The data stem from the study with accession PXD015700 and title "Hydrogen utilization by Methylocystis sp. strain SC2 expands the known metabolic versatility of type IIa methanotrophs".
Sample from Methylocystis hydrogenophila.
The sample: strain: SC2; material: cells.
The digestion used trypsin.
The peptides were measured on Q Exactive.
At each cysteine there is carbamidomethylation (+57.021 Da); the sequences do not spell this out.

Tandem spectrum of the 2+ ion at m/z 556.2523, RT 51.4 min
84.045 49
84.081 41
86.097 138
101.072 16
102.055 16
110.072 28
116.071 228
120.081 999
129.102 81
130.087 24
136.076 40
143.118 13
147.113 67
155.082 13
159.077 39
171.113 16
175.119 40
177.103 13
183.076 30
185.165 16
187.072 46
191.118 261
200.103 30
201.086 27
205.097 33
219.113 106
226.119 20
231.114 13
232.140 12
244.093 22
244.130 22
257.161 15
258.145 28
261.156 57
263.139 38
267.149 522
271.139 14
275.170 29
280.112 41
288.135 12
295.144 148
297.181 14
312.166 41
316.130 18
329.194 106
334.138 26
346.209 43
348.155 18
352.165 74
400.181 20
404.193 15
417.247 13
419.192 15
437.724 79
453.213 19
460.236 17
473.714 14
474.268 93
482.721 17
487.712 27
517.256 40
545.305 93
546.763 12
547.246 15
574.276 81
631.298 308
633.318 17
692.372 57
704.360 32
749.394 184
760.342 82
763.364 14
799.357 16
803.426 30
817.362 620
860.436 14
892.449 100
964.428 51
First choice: FFGEGGGMPGR
Certainty: 0.99
Modifications: none
Elemental formula: C49H70N14O14S
Calculated monoisotopic mass: 1110.4917 Da
Precursor mass error: -1.5 ppm
Measured neutral mass: 1110.490 Da
Order not fixed by the main ion series: none
Identified fragments: y1 at 175.12 | y2 at 232.14 | y3 at 329.19 | y4 at 460.24 | y5 at 517.26 | y6 at 574.28 | y7 at 631.30 | y8 at 760.34 | y9 at 817.36 | y10 at 964.43 | y10²⁺ at 482.72 | b2 at 295.14 | b3 at 352.17 | y3-NH3 at 312.17 | y9-H2O at 799.36 | y9-H2O²⁺ at 400.18 | y10-H2O²⁺ at 473.71 | a2 at 267.15 | precursor-H2O²⁺ at 547.25 | int(PG) at 155.08 | int(GE-CO) at 159.08 | int(FG-CO) at 177.10 | int(GE) at 187.07 | int(FG) at 205.10 | int(GEG) at 244.09 | int(FGE-H2O) at 316.13 | int(FGE) at 334.14 | E-H2O immonium at 84.05 | E immonium at 102.06 | F immonium at 120.08